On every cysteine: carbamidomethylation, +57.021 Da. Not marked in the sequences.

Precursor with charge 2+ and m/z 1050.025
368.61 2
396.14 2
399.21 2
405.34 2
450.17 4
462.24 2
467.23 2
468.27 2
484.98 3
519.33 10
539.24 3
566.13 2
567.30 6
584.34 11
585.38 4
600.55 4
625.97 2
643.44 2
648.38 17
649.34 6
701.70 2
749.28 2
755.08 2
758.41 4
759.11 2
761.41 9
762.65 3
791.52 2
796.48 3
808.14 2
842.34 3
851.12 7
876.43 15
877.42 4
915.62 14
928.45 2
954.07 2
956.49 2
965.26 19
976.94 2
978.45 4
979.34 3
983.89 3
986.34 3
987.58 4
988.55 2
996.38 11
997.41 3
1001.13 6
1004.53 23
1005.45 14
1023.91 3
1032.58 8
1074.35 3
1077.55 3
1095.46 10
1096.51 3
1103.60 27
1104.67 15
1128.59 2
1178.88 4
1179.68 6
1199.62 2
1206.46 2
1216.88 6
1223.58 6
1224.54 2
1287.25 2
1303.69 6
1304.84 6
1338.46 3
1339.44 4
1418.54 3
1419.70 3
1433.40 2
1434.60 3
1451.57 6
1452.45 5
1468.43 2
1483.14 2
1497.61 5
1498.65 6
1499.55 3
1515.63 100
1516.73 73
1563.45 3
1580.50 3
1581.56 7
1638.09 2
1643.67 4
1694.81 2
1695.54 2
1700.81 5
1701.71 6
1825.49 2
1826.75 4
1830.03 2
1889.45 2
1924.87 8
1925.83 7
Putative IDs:
1. VAVEGQPDSIVQDIENMVR - 0.99
Modified residues: none
Matched intensity: 76%
Backbone bonds with an ion: 13 of 18
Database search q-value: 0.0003
Stretches of unproven order: V1-A2, G5-Q6, P7-D8, S9-I10, M17-V18
Assignments: y3 = 405.34 | y4 = 519.33 | b6-NH3 = 567.30 | b6 = 584.34 | b6 13C = 585.38 | y5 = 648.38 | y5 13C = 649.34 | y13 2+ = 758.41 | y6 = 761.41 | b8 = 796.48 | y15 2+ = 851.12 | y7 = 876.43 | y7 13C = 877.42 | y16 2+ = 915.62 | y17 2+ = 965.26 | b10-H2O = 978.45 | y8-NH3 = 987.58 | y8-NH3 13C = 988.55 | b10 = 996.38 | b10 13C = 997.41 | y8 = 1004.53 | y8 13C = 1005.45 | b11-H2O = 1077.55 | b11 = 1095.46 | b11 13C = 1096.51 | y9 = 1103.60 | y9 13C = 1104.67 | b12-NH3 = 1206.46 | b12 = 1223.58 | b12 13C = 1224.54 | y11 = 1303.69 | b14-NH3 = 1434.60 | b14 = 1451.57 | b14 13C = 1452.45 | y13-H2O = 1497.61 | y13-NH3 = 1498.65 | y13-NH3 13C = 1499.55 | y13 = 1515.63 | y13 13C = 1516.73 | b16 = 1694.81 | y15 = 1700.81 | y15 13C = 1701.71 | b18 = 1924.87 | b18 13C = 1925.83

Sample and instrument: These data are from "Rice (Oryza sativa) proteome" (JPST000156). The sample was obtained from Oryza sativa. Experimental condition: material: undifferentiated cultured cells; extract: tryptic digest. For digestion, trypsin was used. Recorded on LTQ Orbitrap. Low-resolution MS/MS; allow 0.5 m/z on fragment masses.